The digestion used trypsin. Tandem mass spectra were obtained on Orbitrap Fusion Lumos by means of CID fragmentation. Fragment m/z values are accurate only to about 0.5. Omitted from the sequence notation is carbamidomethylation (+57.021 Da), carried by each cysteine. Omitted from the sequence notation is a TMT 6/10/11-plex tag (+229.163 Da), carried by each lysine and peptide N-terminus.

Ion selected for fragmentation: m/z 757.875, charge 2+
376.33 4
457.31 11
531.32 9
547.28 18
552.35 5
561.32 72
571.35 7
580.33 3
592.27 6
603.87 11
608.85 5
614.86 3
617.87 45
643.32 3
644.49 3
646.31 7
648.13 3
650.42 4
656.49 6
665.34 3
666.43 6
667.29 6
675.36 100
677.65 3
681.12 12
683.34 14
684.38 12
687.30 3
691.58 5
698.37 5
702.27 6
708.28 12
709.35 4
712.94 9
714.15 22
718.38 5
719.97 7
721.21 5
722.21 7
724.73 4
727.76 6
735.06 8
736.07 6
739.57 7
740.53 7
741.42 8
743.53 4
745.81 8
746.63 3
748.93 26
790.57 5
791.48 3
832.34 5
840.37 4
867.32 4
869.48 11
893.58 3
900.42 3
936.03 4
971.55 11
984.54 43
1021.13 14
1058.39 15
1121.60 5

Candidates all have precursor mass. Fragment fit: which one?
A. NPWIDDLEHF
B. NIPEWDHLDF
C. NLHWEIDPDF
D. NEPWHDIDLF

B
The b and y ions that match come to 2 for A, 12 for B, 5 for C and 4 for D.

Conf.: confident
Ion assignments:
| m/z | ion |
|---|---|
| 457.31 | b(2) |
| 531.32 | y(4) |
| 561.32 | b(7)^2 |
| 617.87 | b(8)^2 |
| 646.31 | y(5) |
| 665.34 | b(4)-18 |
| 666.43 | b(4)-17 |
| 675.36 | b(9)^2 |
| 683.34 | b(4) |
| 748.93 | prec-18^2 |
| 832.34 | y(6) |
| 869.48 | b(5) |
| 984.54 | b(6) |
| 1058.39 | y(8) |
| 1121.60 | b(7) |